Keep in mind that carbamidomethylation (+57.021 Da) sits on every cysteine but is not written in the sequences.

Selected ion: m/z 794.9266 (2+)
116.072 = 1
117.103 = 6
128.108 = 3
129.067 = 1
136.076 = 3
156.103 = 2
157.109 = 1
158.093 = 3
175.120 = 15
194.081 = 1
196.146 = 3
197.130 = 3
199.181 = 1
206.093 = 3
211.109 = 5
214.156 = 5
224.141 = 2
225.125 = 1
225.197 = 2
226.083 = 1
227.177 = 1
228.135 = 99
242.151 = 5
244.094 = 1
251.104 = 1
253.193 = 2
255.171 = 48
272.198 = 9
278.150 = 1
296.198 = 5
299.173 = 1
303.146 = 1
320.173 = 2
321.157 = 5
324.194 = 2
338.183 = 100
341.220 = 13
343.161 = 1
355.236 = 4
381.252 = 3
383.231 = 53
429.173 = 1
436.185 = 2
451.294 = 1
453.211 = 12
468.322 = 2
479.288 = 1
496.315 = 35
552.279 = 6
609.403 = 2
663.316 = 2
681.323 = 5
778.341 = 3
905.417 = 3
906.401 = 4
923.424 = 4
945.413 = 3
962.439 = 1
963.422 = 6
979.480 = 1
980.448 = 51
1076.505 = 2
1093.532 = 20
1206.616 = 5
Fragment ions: y1 175.120, y2 338.183, y3 453.211, y4 552.279, y5 681.323, y7 923.424, y8 980.448, y9 1093.532, y10 1206.616, b1 156.103, b2 255.171, b3 383.231, b4 496.315, b5 609.403, y1-H2O 157.109, y1-NH3 158.093, y2-H2O 320.173, y2-NH3 321.157, y3-NH3 436.185, y5-H2O 663.316, y6-NH3 778.341, y7-H2O 905.417, y7-NH3 906.401, y8-H2O 962.439, y8-NH3 963.422, y9-NH3 1076.505, b4-NH3 479.288, a1 128.108, a2 227.177, a3 355.236, a4 468.322, internal QL-CO 214.156, internal NE-H2O 226.083, internal VQ 228.135, internal QL 242.151, internal NE 244.094, internal LGQ 299.173, internal VQL 341.220, internal NEV 343.161, internal GQNE 429.173, immonium Y 136.076
Candidate: [Acetyl]-IVQLLGQNEVDYR
P(correct): 99%
Mods: acetylation on the N-terminus | Elemental formula: C70H113N19O23 | Precursor mass error: +8.2 ppm | Intensity explained: 90% | Protein's organism: Homo sapiens | Measured neutral mass: 1587.839 Da

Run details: In terms of species, the sample is from Homo sapiens. Digestion: trypsin. Note that fragmentation was by HCD.